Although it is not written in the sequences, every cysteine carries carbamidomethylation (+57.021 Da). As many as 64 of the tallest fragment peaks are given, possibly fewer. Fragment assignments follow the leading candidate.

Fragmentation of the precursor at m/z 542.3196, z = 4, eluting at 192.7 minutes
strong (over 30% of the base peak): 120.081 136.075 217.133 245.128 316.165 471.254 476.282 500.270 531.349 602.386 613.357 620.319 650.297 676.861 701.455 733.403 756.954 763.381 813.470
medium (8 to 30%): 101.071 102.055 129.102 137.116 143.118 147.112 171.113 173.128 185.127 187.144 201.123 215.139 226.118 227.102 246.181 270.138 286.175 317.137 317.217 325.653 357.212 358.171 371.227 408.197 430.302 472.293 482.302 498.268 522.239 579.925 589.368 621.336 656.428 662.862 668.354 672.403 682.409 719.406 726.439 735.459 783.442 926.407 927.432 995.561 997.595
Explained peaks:
mz,ion
147.112,y1 +K
246.181,y2 +V
317.217,y3 +A
430.302,y4 +I
531.349,y5 +T
602.386,y6 +A
701.455,y7 +V
735.459,y14^2+
358.171,b3 +NKD
471.254,b4 +L
620.319,b11^2+
676.861,b12^2+ +L
733.403,b13^2+ +I
129.102,y1-H2O
226.118,b2-NH3
668.354,b12-NH3^2+
286.175,internal ATI
357.212,internal KDL
102.055,Imm-E
First choice: NKDLPESALRDLIVATIAVK [0.99]
Molecular formula: C96H168N26O30
Calculated mass: 2165.2420 Da
Neutral mass: 2165.249 Da
Stretches of unproven order: N1-D3, P5-E6, S7-D11

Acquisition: The sample was prepared from Homo sapiens. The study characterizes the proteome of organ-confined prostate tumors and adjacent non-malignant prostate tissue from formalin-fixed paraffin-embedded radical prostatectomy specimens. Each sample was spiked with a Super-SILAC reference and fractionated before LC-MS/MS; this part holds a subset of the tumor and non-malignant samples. Sample details: material: prostate tissue (FFPE radical prostatectomy); extract: whole cell protein extract, SAX fractionated; method: Super-SILAC spike-in reference, Q Exactive. Proteins were proteolysed with trypsin. Acquired with HCD fragmentation.